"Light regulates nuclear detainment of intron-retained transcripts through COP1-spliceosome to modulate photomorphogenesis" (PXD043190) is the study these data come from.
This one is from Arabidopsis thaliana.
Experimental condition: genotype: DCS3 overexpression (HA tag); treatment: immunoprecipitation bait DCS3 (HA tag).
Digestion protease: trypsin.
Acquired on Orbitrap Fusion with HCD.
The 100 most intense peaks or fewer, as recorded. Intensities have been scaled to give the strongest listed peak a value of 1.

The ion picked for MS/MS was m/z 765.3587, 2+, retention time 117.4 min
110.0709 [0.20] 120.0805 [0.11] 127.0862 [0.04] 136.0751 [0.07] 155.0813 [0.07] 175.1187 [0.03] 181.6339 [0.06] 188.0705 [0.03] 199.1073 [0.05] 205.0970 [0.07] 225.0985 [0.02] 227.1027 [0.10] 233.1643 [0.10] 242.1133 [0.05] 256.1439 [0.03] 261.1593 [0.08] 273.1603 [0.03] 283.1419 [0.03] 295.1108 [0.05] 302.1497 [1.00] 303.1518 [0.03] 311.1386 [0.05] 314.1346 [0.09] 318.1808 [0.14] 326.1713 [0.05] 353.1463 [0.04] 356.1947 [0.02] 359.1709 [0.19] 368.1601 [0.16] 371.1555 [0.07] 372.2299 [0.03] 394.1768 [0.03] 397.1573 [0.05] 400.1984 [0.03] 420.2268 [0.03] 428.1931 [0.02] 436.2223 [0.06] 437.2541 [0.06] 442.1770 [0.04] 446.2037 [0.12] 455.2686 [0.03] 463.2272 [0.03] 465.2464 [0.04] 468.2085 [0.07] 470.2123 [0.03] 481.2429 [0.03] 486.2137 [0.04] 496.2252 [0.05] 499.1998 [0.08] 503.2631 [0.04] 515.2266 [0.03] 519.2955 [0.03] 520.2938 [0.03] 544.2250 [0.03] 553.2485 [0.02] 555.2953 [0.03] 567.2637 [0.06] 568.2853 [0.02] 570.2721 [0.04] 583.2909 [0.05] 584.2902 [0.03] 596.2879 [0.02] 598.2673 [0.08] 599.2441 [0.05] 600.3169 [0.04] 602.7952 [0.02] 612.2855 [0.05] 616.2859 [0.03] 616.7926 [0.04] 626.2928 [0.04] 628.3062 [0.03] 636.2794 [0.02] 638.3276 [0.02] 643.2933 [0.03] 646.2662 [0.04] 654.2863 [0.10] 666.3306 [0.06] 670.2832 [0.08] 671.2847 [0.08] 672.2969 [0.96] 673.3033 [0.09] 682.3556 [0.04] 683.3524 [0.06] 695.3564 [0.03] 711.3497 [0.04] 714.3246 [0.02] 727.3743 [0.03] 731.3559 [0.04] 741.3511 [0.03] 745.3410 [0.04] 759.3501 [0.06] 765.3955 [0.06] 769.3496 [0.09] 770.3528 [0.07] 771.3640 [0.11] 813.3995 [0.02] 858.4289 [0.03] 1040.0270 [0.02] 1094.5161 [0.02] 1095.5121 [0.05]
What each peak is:
* 205.0970 = y1
* 302.1497 = y2
* 359.1709 = y3
* 446.2037 = y4
* 672.2969 = y6
* 771.3640 = y7
* 261.1593 = b2
* 318.1808 = b3
* 465.2464 = b4
* 628.3062 = b5
* 759.3501 = b6
* 858.4289 = b7
* 428.1931 = y4-H2O
* 654.2863 = y6-H2O
* 233.1643 = a2
* 437.2541 = a4
* 600.3169 = a5
* 731.3559 = a6
* 127.0862 = int. GP-CO
* 155.0813 = int. GP
* 199.1073 = int. PE-CO
* 227.1027 = int. PE
* 242.1133 = int. SGP
* 283.1419 = int. FY-CO
* 295.1108 = int. YM
* 311.1386 = int. FY
* 314.1346 = int. PES
* 326.1713 = int. VPE
* 368.1601 = int. GFY
* 371.1555 = int. PESG
* 394.1768 = int. YMV
* 442.1770 = int. FYM
* 468.2085 = int. PESGP
* 481.2429 = int. LGFY
* 499.1998 = int. GFYM
* 120.0805 = immonium F
* 136.0751 = immonium Y
* 303.1518 = y2 13C
* 673.3033 = y6 13C
Peptide candidates: {"FLGFYMVPESGPW": "confident"}
Modifications: none
Chemical formula: C76H100N14O18S
Precursor mass error: -2.1 ppm
Share of listed intensity explained: 64%
Neutral mass: 1528.703 Da